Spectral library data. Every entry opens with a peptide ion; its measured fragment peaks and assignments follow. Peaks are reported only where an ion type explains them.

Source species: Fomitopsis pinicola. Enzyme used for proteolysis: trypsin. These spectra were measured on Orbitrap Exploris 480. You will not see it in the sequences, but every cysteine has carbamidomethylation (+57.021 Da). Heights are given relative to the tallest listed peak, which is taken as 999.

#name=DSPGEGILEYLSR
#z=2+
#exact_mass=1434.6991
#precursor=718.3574
# Peak m/z  Abundance  Ion
136.076  315  immonium Y
175.072  212  a2
175.119  211  y1
203.065  130  b2
242.115  135  internal-SPG
284.124  510  internal-PGE
341.144  271  internal-PGEG
357.176  230  internal-GEGI
538.296  196  y4
617.330  649  y11(2+)
667.341  384  y5
780.426  999  y6
875.486  366  y7-H2O
893.508  188  y7
950.529  885  y8
1079.577  266  y9
1136.590  666  y10
1233.631  176  y11
Confidence: 99%

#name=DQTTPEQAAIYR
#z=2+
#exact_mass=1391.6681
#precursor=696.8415
# Peak m/z  Abundance  Ion
175.120  63  y1
185.092  119  internal-TT-H2O
199.108  23  internal-TP
203.103  14  internal-TT
216.097  27  a2
226.082  34  b2-H2O
227.066  90  b2-NH3
244.093  322  b2
321.154  11  y2-NH3
327.130  167  b3-H2O
338.183  46  y2
345.141  59  b3
355.161  30  internal-PEQ
400.185  14  internal-EQAA
426.199  12  internal-PEQA
428.176  122  b4-H2O
451.267  41  y3
474.250  98  y8(2+)
497.233  25  internal-PEQAA
522.303  46  y4
524.775  26  y9(2+)
593.344  62  y5
721.399  97  y6
850.445  60  y7
930.465  24  y8-NH3
947.494  999  y8
1048.542  147  y9
1149.588  215  y10
Confidence: 99%

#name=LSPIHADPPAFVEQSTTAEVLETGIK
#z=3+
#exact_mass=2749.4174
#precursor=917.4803
# Peak m/z  Abundance  Ion
120.081  901  immonium F
147.113  197  y1
198.087  88  internal-QS-H2O
201.123  205  b2
216.098  95  internal-QS
219.149  110  internal-FV-CO
229.119  235  internal-VE
240.098  237  internal-EQ-H2O
247.145  124  internal-FV
258.110  191  internal-EQ
266.150  112  internal-PPA
317.218  198  y3
324.132  167  internal-HAD
357.179  91  internal-VEQ
413.219  95  internal-PPAF
418.266  404  y4
464.748  87  b9(2+)
500.264  223  b10(2+)
512.286  138  internal-PPAFV
534.268  275  internal-PIHAD
547.310  317  y5
573.798  353  b11(2+)
619.360  184  b6
623.336  122  b12(2+)
641.333  164  internal-PPAFVE
660.393  467  y6
687.860  94  b13(2+)
716.374  144  b7-H2O
734.382  999  b7
751.888  126  b14(2+)
759.465  385  y7
795.397  88  b15(2+)
831.434  169  b8
887.450  87  b17-H2O(2+)
888.506  578  y8
959.539  769  y9
999.526  760  b10
1060.590  689  y10
1118.604  113  a11
1146.593  974  b11
1161.639  575  y11
1245.667  438  b12
1248.666  812  y12
1359.720  182  y13-NH3
1374.712  337  b13
1376.716  366  y13
1505.787  239  y14
Confidence: 99%

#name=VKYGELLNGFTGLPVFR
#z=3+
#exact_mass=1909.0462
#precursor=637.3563
# Peak m/z  Abundance  Ion
120.081  606  immonium F
136.076  139  immonium Y
169.133  96  internal-PV-CO
172.071  54  internal-NG
175.119  162  y1
197.130  75  internal-PV
221.091  49  internal-YG
228.170  109  b2
249.123  38  internal-FT
259.658  340  y4(2+)
300.156  97  internal-GEL
319.141  44  internal-NGF
322.189  95  y2
350.137  58  internal-YGE
421.254  69  y3
501.284  96  y4-NH3
518.308  999  y4
631.393  72  y5
688.414  519  y6
690.392  60  b6
789.463  621  y7
803.465  73  b7
917.498  51  b8
936.539  56  y8
957.508  58  b9-NH3
974.540  61  b9
975.536  98  y9-H2O
993.555  99  y9
1089.573  84  y10-H2O
1107.588  85  y10
Confidence: 99%